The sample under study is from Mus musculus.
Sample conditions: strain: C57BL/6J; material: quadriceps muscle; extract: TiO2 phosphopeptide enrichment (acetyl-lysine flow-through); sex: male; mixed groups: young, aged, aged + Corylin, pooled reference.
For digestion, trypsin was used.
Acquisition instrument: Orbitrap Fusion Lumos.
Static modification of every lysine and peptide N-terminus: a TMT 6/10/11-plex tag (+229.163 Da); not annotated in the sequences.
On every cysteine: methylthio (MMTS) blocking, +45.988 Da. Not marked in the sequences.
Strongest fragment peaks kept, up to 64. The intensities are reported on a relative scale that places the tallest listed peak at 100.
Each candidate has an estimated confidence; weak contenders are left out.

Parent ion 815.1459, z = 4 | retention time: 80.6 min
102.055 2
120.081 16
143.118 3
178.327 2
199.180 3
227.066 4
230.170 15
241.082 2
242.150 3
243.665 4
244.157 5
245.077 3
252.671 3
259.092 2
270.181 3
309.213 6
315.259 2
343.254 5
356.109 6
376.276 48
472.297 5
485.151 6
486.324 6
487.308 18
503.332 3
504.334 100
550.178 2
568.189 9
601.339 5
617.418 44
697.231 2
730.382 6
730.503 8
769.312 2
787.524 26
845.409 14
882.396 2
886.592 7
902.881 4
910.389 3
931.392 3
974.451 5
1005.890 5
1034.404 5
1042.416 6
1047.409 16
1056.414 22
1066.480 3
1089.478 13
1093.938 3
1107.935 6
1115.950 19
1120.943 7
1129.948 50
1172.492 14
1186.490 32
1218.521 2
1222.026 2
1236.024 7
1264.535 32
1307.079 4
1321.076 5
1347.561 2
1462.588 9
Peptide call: LEEEDEDEEDGERGCTFLVGLIQK (confidence 99%)
Monoisotopic mass: 3256.5521 Da | Precursor mass error: +0.7 ppm | Cleavages seen: 21 of 23 | Residues the ladder does not order: G11-R13
Fragment annotation: 102.055 (imm(E)), 120.081 (imm(F)), 227.066 (internal-ED-H2O), 230.170 (cleaved tag), 241.082 (internal-EE-H2O), 242.150 (internal-IQ), 244.157 (y2-NH3^2+), 245.077 (internal-ED), 252.671 (y2^2+), 259.092 (internal-EE), 270.181 (internal-LVG), 309.213 (y3^2+), 315.259 (a1), 343.254 (b1), 376.276 (y1), 472.297 (b2), 486.324 (y2-H2O), 487.308 (y2-NH3), 504.334 (y2), 601.339 (b3), 617.418 (y3), 730.382 (b4), 730.503 (y4), 787.524 (y5), 845.409 (b5), 886.592 (y6), 902.881 (b13^2+), 931.392 (b14^2+), 974.451 (b6), 1005.890 (b15^2+), 1047.409 (b16-H2O^2+), 1056.414 (b16^2+), 1089.478 (b7), 1120.943 (b17-H2O^2+), 1129.948 (b17^2+), 1186.490 (b18^2+), 1218.521 (b8), 1236.024 (b19^2+), 1264.535 (b20^2+), 1321.076 (b21^2+), 1347.561 (b9), 1462.588 (b10)